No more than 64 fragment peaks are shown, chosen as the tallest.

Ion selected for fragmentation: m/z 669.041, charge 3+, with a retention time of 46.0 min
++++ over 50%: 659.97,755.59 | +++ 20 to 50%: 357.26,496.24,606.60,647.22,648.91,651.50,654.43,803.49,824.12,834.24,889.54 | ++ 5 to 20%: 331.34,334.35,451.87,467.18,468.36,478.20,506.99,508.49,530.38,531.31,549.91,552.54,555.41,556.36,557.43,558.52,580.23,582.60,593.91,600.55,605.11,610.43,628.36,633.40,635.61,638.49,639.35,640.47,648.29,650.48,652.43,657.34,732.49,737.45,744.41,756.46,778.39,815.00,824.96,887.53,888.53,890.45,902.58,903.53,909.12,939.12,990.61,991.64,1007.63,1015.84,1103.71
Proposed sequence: TSGLHPGQLVIVAGRPSMGK [99%]
Molecular formula: C87H149N27O25S; Matched intensity: 31%; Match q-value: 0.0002; Taxon: Acidithiobacillus caldus; Precursor neutral mass: 2004.101 Da; Residues the ladder does not order: T1-S2, G3-L4, P6-G7, L9-V10, G14-K20
Explained peaks: 732.49 is y7; 803.49 is y8; 902.58 is y9; 508.49 is y10++; 755.59 is y15++; 824.12 is y16++; 909.12 is y18++; 650.48 is b7; 778.39 is b8; 990.61 is b10; 1103.71 is b11; 552.54 is b11++; 468.36 is a5; 496.24 is b5 or b10++; 903.53 is y9 M+1; 991.64 is b10 M+1

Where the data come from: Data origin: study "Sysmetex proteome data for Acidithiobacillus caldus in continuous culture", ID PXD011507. The sample material stems from Acidithiobacillus caldus. The sample: strain: DSM 8584; genome: GCF_000175575.2; setting: axenic continuous culture, 38 °C; medium: Mackintosh basal salt medium with 5 mM potassium tetrathionate, pH 2.0. Proteins were digested with trypsin. The fragmentation method was CID, and the measurements were made on LTQ Orbitrap Elite. Fragment m/z values are accurate only to about 0.5.